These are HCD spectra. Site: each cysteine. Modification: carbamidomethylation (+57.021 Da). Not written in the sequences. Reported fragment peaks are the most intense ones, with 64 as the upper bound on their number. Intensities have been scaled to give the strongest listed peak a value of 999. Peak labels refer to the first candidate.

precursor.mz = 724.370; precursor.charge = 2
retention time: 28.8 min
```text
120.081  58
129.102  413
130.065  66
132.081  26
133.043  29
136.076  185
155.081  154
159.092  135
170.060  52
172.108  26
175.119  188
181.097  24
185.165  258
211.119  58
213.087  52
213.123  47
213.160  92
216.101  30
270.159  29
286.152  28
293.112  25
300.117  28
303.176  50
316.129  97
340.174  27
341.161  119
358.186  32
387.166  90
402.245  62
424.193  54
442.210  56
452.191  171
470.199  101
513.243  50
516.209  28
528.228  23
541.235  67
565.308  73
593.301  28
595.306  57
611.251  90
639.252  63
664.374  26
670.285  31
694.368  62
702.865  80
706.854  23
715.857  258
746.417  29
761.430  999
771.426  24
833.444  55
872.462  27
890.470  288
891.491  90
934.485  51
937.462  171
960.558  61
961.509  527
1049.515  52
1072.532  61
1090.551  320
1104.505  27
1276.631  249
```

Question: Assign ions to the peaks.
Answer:
136.076  immonium Y
159.092  immonium W
172.108  b1
175.119  y1
286.152  y2-NH3
303.176  y2
316.129  int. WE
340.174  b2-H2O
341.161  b2-NH3
358.186  b2
387.166  int. WEA
402.245  y3
470.199  b3-NH3
516.209  int. WEAE
541.235  b4-NH3
565.308  y4
664.374  y5
670.285  b5-NH3
715.857  precursor-NH3^2+
761.430  y6
872.462  y7-H2O
890.470  y7
961.509  y8
1072.532  y9-H2O
1090.551  y9
1276.631  y10

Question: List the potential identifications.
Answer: (+43.01)-KWEAEPVYVQR
P(correct): 99%

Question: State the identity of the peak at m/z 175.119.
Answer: The ion y1 gives the peak at m/z 175.119; it corresponds to the last residue (R), charge 1+.

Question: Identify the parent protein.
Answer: Zinc-alpha-2-glycoprotein (AZGP1, P25311), residues 167 to 177.